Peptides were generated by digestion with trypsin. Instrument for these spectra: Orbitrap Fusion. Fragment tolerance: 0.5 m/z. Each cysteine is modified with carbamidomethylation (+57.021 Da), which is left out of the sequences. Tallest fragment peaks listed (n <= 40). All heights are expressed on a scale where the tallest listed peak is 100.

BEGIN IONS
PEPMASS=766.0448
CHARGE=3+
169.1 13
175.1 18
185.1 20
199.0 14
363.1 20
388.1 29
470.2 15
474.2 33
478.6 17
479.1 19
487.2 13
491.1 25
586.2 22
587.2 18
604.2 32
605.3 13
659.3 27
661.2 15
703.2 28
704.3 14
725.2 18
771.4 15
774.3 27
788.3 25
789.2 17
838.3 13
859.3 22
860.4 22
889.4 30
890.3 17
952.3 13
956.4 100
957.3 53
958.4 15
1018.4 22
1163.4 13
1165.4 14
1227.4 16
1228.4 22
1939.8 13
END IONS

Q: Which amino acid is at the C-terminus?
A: Lysine (K)

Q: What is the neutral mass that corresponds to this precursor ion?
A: It is 2295.113 Da, since (m/z − 1.00728) × 3 gives that value.

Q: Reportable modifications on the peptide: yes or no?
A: No, none to report.

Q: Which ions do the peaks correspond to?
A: y3+ at 363.1 | y4+ at 491.1 | y5+ at 604.2 | y6+ at 703.2 | y8+ at 889.4 | y9+ at 1018.4 | y10+ at 1165.4 | b2+ at 175.1 | b4+ at 388.1 | b5+ at 487.2 | b6+ at 586.2 | y4-NH3+ at 474.2 | b5-NH3+ at 470.2 | b15-H2O++ at 788.3 | b16-H2O++ or b16-NH3++ at 838.3 | y5+ M+1 at 605.3 | y8+ M+1 at 890.3

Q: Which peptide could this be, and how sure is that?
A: SSNVVVITDSEFEGEVLQSEK
Probability: 99%
Alternative assignments: none

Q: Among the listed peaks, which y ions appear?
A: y3, y4, y5, y6, y8, y9 and y10.

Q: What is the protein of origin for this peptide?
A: Thioredoxin (Tery_0945, Q117I6), residues 2 to 22.

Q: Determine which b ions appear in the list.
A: b2, b4, b5 and b6.

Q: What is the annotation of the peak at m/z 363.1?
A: The peak at m/z 363.1 belongs to y3+, i.e. the last 3 residues (SEK), charge 1+.